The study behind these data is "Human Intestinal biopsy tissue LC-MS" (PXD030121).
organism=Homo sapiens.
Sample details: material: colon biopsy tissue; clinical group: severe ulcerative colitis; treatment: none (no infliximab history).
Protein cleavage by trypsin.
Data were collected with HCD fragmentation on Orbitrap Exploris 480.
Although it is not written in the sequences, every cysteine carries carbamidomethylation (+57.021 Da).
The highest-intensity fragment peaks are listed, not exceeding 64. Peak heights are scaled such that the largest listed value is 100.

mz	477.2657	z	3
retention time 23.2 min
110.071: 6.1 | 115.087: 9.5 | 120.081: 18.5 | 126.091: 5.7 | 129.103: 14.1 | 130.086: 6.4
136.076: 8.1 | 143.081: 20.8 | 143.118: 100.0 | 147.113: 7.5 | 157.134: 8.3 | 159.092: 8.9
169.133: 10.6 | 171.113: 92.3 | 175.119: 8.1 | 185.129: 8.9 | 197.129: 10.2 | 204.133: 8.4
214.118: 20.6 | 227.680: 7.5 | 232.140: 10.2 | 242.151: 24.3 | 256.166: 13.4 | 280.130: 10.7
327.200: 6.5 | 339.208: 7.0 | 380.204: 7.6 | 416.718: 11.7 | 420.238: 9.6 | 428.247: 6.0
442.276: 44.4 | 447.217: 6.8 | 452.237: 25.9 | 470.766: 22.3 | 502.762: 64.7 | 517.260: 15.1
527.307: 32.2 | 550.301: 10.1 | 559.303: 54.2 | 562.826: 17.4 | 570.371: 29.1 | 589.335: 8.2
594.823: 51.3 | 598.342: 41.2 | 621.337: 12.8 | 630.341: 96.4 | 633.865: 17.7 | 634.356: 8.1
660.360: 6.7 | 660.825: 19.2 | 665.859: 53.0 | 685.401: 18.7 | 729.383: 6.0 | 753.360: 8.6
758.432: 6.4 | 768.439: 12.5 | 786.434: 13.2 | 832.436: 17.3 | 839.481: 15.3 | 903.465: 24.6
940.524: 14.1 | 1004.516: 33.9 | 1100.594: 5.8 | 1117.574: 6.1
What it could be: {"VAAALTAM[+15.9949]DKPLGR": "99%"}
Mods: oxidation on M8; Formula: C61H108N18O19S; Matched intensity: 79%; Bonds covered: 12 of 13; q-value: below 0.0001; Protein match: Thymidine phosphorylase (TYMP, P19971); Measured neutral mass: 1428.775 Da; Stretches of unproven order: P11-L12
Peak annotations:
y1: 175.12
y2: 232.14
y4: 442.28
y5: 570.37
y6: 685.40
y7: 832.44
y7++: 416.72
y8: 903.47
y8++: 452.24
y9: 1004.52
y9++: 502.76
y10++: 559.30
y11++: 594.82
y12++: 630.34
y13++: 665.86
b2: 171.11
b3: 242.15
y7-CH4SO: 768.44
y8-CH4SO++: 420.24
y9-CH4SO: 940.52
y9-CH4SO++: 470.77
y10-CH4SO++: 527.31
y10-H2O++: 550.30
y11-CH4SO++: 562.83
y12-CH4SO++: 598.34
y12-H2O++: 621.34
y13-CH4SO++: 633.87
a2: 143.12
int AA-CO: 115.09
int AA: 143.08
int AL-CO: 157.13
int AL: 185.13
int AAA: 214.12
int AAL: 256.17
int AAAL: 327.20